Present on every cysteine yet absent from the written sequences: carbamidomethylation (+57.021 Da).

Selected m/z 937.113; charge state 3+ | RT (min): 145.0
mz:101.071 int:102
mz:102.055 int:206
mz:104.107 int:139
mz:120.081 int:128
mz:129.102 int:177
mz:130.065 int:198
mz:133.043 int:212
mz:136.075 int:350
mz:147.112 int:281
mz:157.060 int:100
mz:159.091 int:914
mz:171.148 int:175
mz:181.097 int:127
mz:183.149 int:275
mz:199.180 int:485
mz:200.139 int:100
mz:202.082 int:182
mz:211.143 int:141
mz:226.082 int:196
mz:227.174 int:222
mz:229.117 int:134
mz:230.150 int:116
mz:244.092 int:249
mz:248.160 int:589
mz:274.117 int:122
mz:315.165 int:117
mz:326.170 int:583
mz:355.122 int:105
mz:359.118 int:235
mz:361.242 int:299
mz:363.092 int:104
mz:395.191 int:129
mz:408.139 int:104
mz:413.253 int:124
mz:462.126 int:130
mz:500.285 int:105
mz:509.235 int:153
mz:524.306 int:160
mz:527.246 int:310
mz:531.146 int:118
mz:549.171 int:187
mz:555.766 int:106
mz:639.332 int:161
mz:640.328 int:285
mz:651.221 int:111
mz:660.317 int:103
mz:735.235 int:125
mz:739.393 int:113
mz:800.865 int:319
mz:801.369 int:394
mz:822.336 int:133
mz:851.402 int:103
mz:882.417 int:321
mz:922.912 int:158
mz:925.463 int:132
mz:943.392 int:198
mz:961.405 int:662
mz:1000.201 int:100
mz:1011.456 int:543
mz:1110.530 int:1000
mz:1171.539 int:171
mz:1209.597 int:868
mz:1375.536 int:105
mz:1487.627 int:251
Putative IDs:
1) IIWSCDGEPLDSNIVVENEDYITK: very high, 99%
Calculated monoisotopic mass: 2808.3164 Da; Explained intensity: 76%; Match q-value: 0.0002; Protein match: non-specific serine/threonine protein kinase (bma-unc-22, A0A0K0JSP5); Residues: 2314-2337; Species: Brugia malayi; Precursor neutral mass: 2808.317 Da; Order not fixed by the main ion series: D6-E8, P9-L10, D11-I14, N18-E19
Ion assignments: 1110.530 y9, 159.091 W immonium, 1209.597 y10, 961.405 b8, 248.160 y2, 326.170 internal-PLD, 1011.456 y8, 199.180 a2, 136.075 Y immonium, 882.417 y7, 527.246 internal-PLDSN, 361.242 y3, 640.328 internal-PLDSNI, 147.112 y1, 183.149 internal-PL-CO, 244.092 internal-EN, 359.118 internal-NED, 227.174 b2, 133.043 C(cam) immonium, 102.055 E immonium, 943.392 b8-H2O, 226.082 internal-EN-H2O, 549.171 internal-WSCD, 202.082 internal-SN, 129.102 y1-H2O, 1171.539 b10, 639.332 y5, 524.306 y4, 211.143 internal-PL, 229.117 internal-LD, 462.126 internal-CDGE, 413.253 b3, 274.117 internal-WS, 315.165 internal-SNI, 230.150 y2-H2O, 555.766 y9++, 500.285 b4, 408.139 internal-EDY, 363.092 internal-SCD, 660.317 b5

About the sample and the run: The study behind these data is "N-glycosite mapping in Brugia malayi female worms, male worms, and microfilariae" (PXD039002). The sample analysed here came from Brugia malayi. The sample: material: whole worms; time: adult male; treatment: PNGase F deglycosylation in 18O water; extract: total tryptic peptides (no enrichment). Cleaved with trypsin. Instrument for these spectra: Q Exactive.